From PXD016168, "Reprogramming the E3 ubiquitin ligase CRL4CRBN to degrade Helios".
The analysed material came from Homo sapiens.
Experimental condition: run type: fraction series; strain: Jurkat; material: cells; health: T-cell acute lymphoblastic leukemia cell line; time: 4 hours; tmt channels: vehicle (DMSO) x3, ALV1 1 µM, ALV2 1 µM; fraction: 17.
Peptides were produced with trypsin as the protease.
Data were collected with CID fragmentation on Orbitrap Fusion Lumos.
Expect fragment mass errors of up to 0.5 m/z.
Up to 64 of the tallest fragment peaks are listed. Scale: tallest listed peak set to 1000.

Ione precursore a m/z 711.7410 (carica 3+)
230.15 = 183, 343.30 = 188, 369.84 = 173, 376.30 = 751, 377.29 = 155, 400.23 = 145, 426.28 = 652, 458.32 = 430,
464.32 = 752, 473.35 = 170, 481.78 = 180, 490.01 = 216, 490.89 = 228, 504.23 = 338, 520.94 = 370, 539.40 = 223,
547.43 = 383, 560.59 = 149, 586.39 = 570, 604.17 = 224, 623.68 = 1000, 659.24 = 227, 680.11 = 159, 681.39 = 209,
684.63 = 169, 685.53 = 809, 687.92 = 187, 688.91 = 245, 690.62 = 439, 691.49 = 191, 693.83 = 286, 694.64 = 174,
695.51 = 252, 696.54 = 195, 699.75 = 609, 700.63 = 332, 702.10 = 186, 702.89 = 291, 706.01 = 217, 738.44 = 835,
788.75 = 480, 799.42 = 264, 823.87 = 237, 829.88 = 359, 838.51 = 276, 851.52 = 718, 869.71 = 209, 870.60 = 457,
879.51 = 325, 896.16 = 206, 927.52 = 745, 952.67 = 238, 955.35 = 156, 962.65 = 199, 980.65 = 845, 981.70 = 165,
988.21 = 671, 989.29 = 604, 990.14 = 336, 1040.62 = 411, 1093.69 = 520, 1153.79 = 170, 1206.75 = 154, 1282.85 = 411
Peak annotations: 376.30 y(1) +K(+229.16); 504.23 y(2) +Q; 738.44 y(4) +D(-18.01)H; 369.84 y(4) 2+; 851.52 y(5) +L; 426.28 y(5) 2+; 980.65 y(6) +E; 490.89 y(6) 2+; 1093.69 y(7) +L; 547.43 y(7) 2+; 1206.75 y(8) +L; 604.17 y(8) 2+; 838.51 y(12) 2+; 896.16 y(13) 2+ +D; 343.30 b(1) +(+229.16)-I; 458.32 b(2) +D; 586.39 b(3) +Q; 685.53 b(4) +V; 799.42 b(5) +N; 400.23 b(5) 2+; 927.52 b(6) +Q; 1040.62 b(7) +L; 520.94 b(7) 2+; 1153.79 b(8) +L; 1282.85 b(9) +E; 879.51 b(13) 2+; 962.65 y(6)-H2O; 870.60 b(13)-H2O 2+; 706.01 precursor-H2O 3+; 377.29 y(1) 13C; 981.70 y(6) 13C
Candidate: (+229.16)-IDQVNQLLELD(-18.01)HQK(+229.16) - moderate